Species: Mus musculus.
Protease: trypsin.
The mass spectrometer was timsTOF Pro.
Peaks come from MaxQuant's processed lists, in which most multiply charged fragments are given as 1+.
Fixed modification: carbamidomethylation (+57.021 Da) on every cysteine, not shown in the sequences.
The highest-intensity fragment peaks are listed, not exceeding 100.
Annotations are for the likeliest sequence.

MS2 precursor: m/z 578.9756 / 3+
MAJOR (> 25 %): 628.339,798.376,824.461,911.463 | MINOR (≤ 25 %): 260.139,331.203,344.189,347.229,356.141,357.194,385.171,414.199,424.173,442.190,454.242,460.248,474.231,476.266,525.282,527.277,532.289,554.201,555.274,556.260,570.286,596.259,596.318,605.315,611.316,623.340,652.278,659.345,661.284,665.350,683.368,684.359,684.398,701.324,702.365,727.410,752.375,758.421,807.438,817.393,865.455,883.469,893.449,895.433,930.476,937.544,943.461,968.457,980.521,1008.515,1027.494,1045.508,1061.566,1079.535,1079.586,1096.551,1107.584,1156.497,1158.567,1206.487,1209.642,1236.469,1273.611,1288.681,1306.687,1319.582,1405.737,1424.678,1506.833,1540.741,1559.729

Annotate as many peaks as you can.
628.339	y6
824.461	y8
911.463	b9
798.376	b8
727.410	y7
883.469	a9
442.190	PAASD internal
611.316	y6-NH3
460.248	y4
596.318	b6
1008.515	b10
1107.584	b11
555.274	PAASDL internal
357.194	b3
331.203	y3
893.449	b9-H2O
980.521	a10
1079.586	a11
454.242	b4
525.282	b5
665.350	b7-H2O
937.544	y9
807.438	y8-NH3
1506.833	y15

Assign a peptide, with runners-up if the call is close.
PMKPAASDLPVPAEGVR
Match probability: 99%
Also possible: nothing close

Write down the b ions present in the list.
b3, b4, b5, b6, b8, b9, b10 and b11.